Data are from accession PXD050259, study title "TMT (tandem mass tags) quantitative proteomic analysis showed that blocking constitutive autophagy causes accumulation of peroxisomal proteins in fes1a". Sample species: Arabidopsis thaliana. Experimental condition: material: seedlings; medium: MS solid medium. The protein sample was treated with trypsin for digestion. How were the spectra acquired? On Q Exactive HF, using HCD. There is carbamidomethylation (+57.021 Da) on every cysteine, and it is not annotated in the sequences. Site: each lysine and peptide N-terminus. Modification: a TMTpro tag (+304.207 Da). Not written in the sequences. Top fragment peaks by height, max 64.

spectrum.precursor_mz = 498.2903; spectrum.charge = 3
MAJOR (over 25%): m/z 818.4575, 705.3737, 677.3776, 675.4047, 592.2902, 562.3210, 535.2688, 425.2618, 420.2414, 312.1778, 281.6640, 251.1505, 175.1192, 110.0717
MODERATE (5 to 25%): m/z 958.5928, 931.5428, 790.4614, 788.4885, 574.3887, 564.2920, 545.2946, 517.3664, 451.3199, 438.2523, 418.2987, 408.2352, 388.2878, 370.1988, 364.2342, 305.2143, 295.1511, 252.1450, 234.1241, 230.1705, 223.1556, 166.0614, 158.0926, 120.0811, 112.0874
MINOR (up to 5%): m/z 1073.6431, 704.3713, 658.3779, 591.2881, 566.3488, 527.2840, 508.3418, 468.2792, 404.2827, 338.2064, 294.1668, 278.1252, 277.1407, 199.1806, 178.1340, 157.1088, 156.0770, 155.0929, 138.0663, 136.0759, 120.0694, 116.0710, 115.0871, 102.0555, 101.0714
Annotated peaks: {"H immonium": 110.0717, "b3": 592.2902, "y1": 175.1192, "b4": 705.3737, "y4": 562.3210, "y3": 425.2618, "y5": 675.4047, "y2": 312.1778, "b2": 535.2688, "a4": 677.3776, "b1": 420.2414, "b5": 818.4575, "y4++": 281.6640, "int LH": 251.1505, "y2-NH3": 295.1511, "int LH-CO": 223.1556, "y6": 788.4885, "int LLH": 364.2342, "tag ion": 305.2143, "a5": 790.4614, "a3": 564.2920, "b6": 931.5428, "y4-NH3": 545.2946, "y1-NH3": 158.0926, "y3-NH3": 408.2352, "y8": 958.5928, "R-NH3 immonium": 112.0874, "y5++": 338.2064, "y2-H2O": 294.1668, "y5-NH3": 658.3779, "y1-H2O": 157.1088}
Likeliest peptide: DN[+0.9840]GLLLHIHR (high)
Mods: deamidation on N2; Formula: C60[13C]7H110N18[15N]2O18; Precursor mass error: +0.5 ppm; Matched intensity: 82%; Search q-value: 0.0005; Source protein: Ribulose bisphosphate carboxylase large chain (rbcL, O03042); Position in protein: 286-295; Organism: Arabidopsis thaliana; Precursor neutral mass: 1491.849 Da